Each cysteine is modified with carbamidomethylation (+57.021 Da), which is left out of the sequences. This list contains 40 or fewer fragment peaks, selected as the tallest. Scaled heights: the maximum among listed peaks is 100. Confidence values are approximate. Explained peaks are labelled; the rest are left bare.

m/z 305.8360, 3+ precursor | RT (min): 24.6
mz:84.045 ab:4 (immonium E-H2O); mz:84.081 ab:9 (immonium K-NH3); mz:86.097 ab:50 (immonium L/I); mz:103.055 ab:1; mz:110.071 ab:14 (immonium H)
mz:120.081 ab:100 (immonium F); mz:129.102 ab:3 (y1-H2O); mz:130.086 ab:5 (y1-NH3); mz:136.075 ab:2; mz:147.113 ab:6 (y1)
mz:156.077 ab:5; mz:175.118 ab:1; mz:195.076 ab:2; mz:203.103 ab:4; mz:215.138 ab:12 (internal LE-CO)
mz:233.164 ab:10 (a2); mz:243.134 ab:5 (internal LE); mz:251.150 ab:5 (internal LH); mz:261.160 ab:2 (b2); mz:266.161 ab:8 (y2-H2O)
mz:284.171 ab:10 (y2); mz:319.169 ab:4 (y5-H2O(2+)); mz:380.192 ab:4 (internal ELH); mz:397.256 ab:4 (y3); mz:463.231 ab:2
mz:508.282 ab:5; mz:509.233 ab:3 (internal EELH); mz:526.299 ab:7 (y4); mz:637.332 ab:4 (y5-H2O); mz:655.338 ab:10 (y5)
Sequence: FLEELHK [confident, 99%]
Modifications: none | Molecular formula: C43H66N10O12 | Monoisotopic mass: 914.4862 Da | Bonds covered: 5 of 6 | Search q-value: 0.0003 | Order not shown by the fragments: F1-L2

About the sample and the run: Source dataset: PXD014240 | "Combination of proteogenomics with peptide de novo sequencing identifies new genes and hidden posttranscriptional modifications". The sample was prepared from Sordaria macrospora. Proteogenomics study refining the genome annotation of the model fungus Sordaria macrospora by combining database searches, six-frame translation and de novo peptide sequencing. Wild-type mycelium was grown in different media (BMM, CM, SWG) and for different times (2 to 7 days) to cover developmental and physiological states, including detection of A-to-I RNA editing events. Sample details: strain: R19027 (wild type); genotype: wild type; genome: PRJNA391581; material: mycelium; time: 7 days; medium: BMM liquid medium; method: trypsin digestion, pH 8. The protein sample was treated with trypsin for digestion.